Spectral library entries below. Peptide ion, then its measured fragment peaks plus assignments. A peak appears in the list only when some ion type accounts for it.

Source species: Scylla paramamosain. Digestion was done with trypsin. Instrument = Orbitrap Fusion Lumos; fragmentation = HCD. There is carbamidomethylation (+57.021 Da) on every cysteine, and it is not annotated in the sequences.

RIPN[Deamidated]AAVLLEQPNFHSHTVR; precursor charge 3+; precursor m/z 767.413
101.07 / 22% Q immonium; 110.07 / 100% H immonium; 120.08 / 53% F immonium; 127.09 / 31% b(2)-NH3++; 159.08 / 20% internal N[Deamidated]A-CO
175.12 / 71% y(1); 187.07 / 21% internal N[Deamidated]A; 212.10 / 27% internal PN; 225.10 / 19% internal HS; 243.13 / 36% internal LE
482.27 / 88% b(4); 512.29 / 19% y(4); 599.33 / 38% y(5); 624.34 / 52% b(6); 695.42 / 31% a(7)
723.41 / 80% b(7); 736.38 / 32% y(6); 808.50 / 34% a(8); 836.50 / 55% b(8); 1050.63 / 25% a(10)
1078.62 / 27% b(10); 1094.55 / 80% y(9)
Conf.: 0.98

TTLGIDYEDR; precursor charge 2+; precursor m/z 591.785
136.08 / 19% Y immonium; 143.12 / 7% internal LG-CO; 158.09 / 6% y(1)-NH3; 171.11 / 6% internal LG; 175.11 / 32% a(2)
175.12 / 45% y(1); 185.09 / 30% b(2)-H2O; 187.14 / 14% internal TL-CO; 203.10 / 23% b(2); 215.14 / 5% internal TL
251.10 / 9% internal DY-CO; 273.12 / 8% y(2)-NH3; 279.10 / 6% internal DY; 286.14 / 8% internal GID; 290.15 / 21% y(2)
298.18 / 7% b(3)-H2O; 419.19 / 5% y(3); 565.22 / 6% y(4)-NH3; 582.25 / 64% y(4); 680.25 / 6% y(5)-NH3
697.28 / 48% y(5); 810.36 / 16% y(6); 850.36 / 5% y(7)-NH3; 867.38 / 100% y(7); 980.47 / 52% y(8)
Conf.: 0.99